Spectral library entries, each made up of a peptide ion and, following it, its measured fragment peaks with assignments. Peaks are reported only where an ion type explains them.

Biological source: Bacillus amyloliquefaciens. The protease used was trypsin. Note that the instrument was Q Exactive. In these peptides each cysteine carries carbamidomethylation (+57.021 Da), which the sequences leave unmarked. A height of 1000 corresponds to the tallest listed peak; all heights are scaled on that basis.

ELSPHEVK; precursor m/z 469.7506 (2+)
102.055,219 "a1"
110.072,239 "H immonium"
129.102,545 "y1-H2O"
130.086,402 "y1-NH3"
147.113,621 "y1"
157.097,68 "SP-CO internal"
173.129,132 "LS-CO internal"
185.092,74 "SP internal"
201.123,111 "LS internal"
207.125,94 "PH-CO internal"
215.139,1000 "a2"
225.123,164 "b2-H2O"
235.119,356 "PH internal"
239.115,79 "HE-CO internal"
243.134,175 "b2"
246.181,270 "y2"
249.098,84 "HE-H2O internal"
256.645,131 "y4^2+"
267.109,326 "HE internal"
304.140,91 "SPH-H2O internal"
305.172,375 "y5^2+"
312.155,114 "b3-H2O"
322.151,75 "SPH internal"
348.166,75 "HEV-H2O internal"
348.688,150 "y6^2+"
357.213,173 "y3-H2O"
364.161,216 "PHE internal"
366.177,132 "HEV internal"
375.224,164 "y3"
451.193,167 "SPHE internal"
460.748,159 "precursor-H2O^2+"
463.231,133 "PHEV internal"
512.283,484 "y4"
546.269,165 "b5-H2O"
609.336,582 "y5"
675.311,230 "b6-H2O"
678.358,71 "y6-H2O"
696.368,450 "y6"
774.377,70 "b7-H2O"
Match confidence: very strong

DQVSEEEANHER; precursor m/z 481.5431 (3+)
101.071,229 "Q immonium"
102.055,300 "E immonium"
110.072,168 "H immonium"
159.113,114 "VS-CO internal"
175.119,412 "y1"
187.108,163 "VS internal"
189.087,482 "SE-CO internal"
199.072,152 "SE-H2O internal"
216.098,143 "a2"
217.082,472 "SE internal"
226.082,212 "b2-H2O"
227.066,366 "b2-NH3"
231.098,143 "EE-CO internal"
241.082,155 "EE-H2O internal"
244.093,1000 "b2"
259.092,122 "EE internal"
304.161,232 "y2"
313.654,107 "y5^2+"
346.124,157 "SEE internal"
433.691,299 "y7-H2O^2+"
441.221,300 "y3"
442.696,194 "y7^2+"
498.213,212 "y8-H2O^2+"
507.217,135 "y8^2+"
541.728,107 "y9-H2O^2+"
542.226,118 "y9-NH3^2+"
550.734,588 "y9^2+"
555.264,394 "y4"
600.268,120 "y10^2+"
626.300,692 "y5"
755.342,596 "y6"
866.373,119 "y7-H2O"
867.365,113 "y7-NH3"
884.386,676 "y7"
1013.429,211 "y8"
1100.459,255 "y9"
Match confidence: very strong

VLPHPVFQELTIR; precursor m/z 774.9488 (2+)
110.072,114 "H immonium"
120.081,18 "F immonium"
169.133,33 "PV-CO internal"
175.119,38 "y1"
185.165,82 "a2"
197.127,30 "PV internal"
207.124,235 "PH-CO internal"
213.159,55 "b2"
235.119,595 "PH internal"
348.205,26 "LPH internal"
419.277,35 "a4"
447.270,46 "b4"
502.334,31 "y4"
551.817,59 "y9^2+"
601.298,19 "PVFQE internal"
611.338,49 "y10-H2O^2+"
611.843,49 "y10-H2O^2+ iso1"
620.346,62 "y10^2+"
631.380,21 "y5"
668.872,62 "y11^2+"
669.373,74 "y11^2+ iso1"
714.387,16 "PVFQEL internal"
759.437,29 "y6"
906.506,86 "y7"
1005.572,47 "y8"
1085.594,17 "y9-NH3"
1102.626,1000 "y9"
1239.682,62 "y10"
1240.685,64 "y10 iso1"
1336.745,81 "y11"
1337.740,92 "y11 iso1"
Match confidence: very strong

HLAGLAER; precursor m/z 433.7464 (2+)
101.071,24 "AG-CO internal"
110.072,1000 "H immonium"
129.065,18 "AG internal"
158.093,32 "y1-NH3"
173.092,31 "AE-CO internal"
175.119,196 "y1"
201.086,23 "AE internal"
223.155,584 "a2"
242.150,68 "LAG internal"
251.150,340 "b2"
304.175,74 "b3-H2O"
313.185,15 "AGLA internal"
358.171,21 "y3-NH3"
545.302,113 "y5"
616.341,756 "y6"
729.425,384 "y7"
Match confidence: strong